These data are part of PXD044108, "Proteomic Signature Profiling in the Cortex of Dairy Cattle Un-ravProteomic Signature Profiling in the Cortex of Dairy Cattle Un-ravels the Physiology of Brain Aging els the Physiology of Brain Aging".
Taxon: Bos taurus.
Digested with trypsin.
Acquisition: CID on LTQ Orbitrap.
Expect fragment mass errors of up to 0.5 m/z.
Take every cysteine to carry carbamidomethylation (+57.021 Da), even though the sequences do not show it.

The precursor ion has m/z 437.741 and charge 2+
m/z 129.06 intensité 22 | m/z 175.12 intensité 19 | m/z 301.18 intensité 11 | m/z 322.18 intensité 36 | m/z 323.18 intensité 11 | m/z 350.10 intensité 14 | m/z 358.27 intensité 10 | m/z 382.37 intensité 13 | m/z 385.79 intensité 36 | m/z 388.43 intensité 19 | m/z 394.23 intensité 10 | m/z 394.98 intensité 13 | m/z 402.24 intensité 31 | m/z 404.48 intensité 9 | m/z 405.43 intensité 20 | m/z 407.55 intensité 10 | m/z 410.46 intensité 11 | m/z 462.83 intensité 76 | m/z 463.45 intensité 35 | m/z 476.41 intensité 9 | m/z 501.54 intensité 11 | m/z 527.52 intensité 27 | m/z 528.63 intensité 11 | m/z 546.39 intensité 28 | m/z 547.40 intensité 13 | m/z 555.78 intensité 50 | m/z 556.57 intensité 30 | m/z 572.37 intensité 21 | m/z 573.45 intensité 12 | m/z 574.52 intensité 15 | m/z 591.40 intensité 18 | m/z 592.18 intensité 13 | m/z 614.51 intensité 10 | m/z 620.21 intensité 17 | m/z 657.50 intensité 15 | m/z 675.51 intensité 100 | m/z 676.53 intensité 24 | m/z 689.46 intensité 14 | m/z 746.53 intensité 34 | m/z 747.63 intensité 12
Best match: KGDTAQVR, 0.90
PTMs: none | Elemental formula: C35H63N13O13 | Calculated mass: 873.4668 Da | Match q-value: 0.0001 | Organism: Bos taurus | Measured neutral mass: 873.467 Da | Residues whose order the peaks leave open: T4-V7
Matched peaks:
  175.12 y1
  301.18 b3
  402.24 y3 or b4
  574.52 y5
  689.46 y6
  746.53 y7
  747.63 y7 isotope